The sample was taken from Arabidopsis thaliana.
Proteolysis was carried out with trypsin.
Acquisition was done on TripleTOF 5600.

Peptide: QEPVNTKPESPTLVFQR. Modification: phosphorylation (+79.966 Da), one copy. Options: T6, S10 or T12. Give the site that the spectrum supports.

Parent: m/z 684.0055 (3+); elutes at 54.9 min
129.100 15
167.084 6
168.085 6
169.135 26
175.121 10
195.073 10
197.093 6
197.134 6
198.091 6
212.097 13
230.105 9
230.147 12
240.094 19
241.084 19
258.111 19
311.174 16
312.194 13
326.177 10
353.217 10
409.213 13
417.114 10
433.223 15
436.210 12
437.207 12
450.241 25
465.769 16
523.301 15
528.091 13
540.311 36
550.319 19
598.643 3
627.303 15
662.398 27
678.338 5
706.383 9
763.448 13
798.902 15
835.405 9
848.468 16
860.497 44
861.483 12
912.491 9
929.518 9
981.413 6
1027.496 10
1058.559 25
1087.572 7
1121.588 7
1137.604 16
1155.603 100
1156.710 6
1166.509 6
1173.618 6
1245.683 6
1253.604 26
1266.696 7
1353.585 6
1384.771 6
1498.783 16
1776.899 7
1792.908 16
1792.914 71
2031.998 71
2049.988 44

y6 at 763.448 and y7 at 860.497 can be explained by S10 but not by T12. Ion evidence (y10^2+ at 627.303, y8 at 1027.496 and y10 at 1253.604) fits S10, not T6. The modified residue is S10: QEPVNTKPES[+79.9663]PTLVFQR.

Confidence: 0.99
Fragment ions:
175.12  y1
450.24  y3
662.40  y5
763.45  y6
860.50  y7
1027.50  y8
1253.60  y10
627.30  y10^2+
798.90  y13^2+
1792.91  y15
258.11  b2
433.22  y3-17
929.52  y8-98
1058.56  y9-98
1155.60  y10-98
1384.77  y12-98
1498.78  y13-98
912.49  y16-98^2+
240.09  b2-18
241.08  b2-17
437.21  b4-17
678.34  p-17^3+
311.17  int PVN
312.19  int PTL